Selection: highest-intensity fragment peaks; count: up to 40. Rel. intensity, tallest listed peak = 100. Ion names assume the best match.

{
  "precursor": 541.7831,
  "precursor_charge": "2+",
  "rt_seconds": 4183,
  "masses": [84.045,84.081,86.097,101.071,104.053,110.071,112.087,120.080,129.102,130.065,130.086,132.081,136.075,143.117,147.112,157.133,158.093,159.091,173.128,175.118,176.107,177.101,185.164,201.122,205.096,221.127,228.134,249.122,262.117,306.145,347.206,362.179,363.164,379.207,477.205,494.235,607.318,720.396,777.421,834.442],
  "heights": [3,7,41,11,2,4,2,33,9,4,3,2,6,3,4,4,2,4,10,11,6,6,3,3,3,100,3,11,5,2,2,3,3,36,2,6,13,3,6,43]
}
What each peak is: [(221.127, "a2"), (834.442, "y7"), (120.080, "imm(F)"), (175.118, "y1"), (249.122, "b2"), (84.081, "imm(K-NH3)"), (158.093, "y1-NH3"), (112.087, "imm(R-NH3)")]
Rank 1: TFTKPFADR (likely, 70%)

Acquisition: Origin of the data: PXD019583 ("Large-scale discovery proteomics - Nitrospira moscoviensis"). The sample under study is from Nitrospira moscoviensis. Experimental condition: run type: fraction series; strain: M-1; genome: NZ_CP011801.1; material: cells; medium: NOB mineral salts medium with nitrite; setting: membrane bioreactor, steady state; extract: soluble protein fraction, high pH reversed-phase fractionated; fraction: high pH fraction 6. Enzyme: trypsin. What were the spectra measured on? Q Exactive.